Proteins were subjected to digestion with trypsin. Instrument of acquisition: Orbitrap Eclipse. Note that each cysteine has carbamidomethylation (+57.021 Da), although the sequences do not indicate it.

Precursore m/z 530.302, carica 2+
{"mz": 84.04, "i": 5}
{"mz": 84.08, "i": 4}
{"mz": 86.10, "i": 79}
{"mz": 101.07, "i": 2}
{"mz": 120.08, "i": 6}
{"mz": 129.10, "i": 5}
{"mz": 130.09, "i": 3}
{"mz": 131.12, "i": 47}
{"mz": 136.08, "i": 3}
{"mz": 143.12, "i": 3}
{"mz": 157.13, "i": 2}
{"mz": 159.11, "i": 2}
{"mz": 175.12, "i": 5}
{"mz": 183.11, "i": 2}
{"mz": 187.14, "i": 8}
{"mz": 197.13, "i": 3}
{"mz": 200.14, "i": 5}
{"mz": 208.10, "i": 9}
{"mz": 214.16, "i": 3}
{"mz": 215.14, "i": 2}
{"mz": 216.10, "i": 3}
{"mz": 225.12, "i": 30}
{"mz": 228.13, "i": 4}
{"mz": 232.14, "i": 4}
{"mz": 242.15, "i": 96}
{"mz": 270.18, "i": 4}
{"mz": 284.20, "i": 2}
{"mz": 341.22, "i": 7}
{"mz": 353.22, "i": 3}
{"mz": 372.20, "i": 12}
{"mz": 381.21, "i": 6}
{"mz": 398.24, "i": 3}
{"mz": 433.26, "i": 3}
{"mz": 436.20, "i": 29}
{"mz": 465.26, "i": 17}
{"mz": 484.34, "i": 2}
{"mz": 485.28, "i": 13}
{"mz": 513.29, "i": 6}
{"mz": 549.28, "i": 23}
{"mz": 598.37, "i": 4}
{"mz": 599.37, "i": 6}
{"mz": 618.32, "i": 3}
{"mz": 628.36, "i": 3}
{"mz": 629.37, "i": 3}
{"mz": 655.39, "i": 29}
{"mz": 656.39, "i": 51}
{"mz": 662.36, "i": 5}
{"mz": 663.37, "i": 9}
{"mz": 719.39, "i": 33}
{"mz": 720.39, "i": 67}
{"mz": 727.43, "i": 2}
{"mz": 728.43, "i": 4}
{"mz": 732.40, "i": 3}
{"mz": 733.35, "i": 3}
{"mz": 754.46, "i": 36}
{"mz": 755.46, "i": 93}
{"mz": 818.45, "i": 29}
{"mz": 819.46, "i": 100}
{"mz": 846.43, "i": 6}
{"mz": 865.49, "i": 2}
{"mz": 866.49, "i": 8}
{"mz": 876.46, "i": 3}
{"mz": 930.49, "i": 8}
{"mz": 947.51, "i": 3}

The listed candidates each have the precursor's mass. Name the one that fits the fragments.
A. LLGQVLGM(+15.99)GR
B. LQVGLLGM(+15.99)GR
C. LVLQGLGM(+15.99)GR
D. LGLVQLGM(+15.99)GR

B, sequence LQVGLLGM(+15.99)GR.

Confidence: 0.99
Peaks accounted for:
  175.12 y1
  232.14 y2
  436.20 y4
  549.28 y5
  662.36 y6
  719.39 y7
  818.45 y8
  242.15 b2
  341.22 b3
  398.24 b4
  372.20 y4-CH4SO
  485.28 y5-CH4SO
  598.37 y6-CH4SO
  655.39 y7-CH4SO
  754.46 y8-CH4SO
  225.12 b2-NH3
  381.21 b4-NH3
  214.16 a2
  270.18 internal VGL
  284.20 internal GLL
  84.04 imm. Q-NH3
  86.10 imm. L/I
  101.07 imm. Q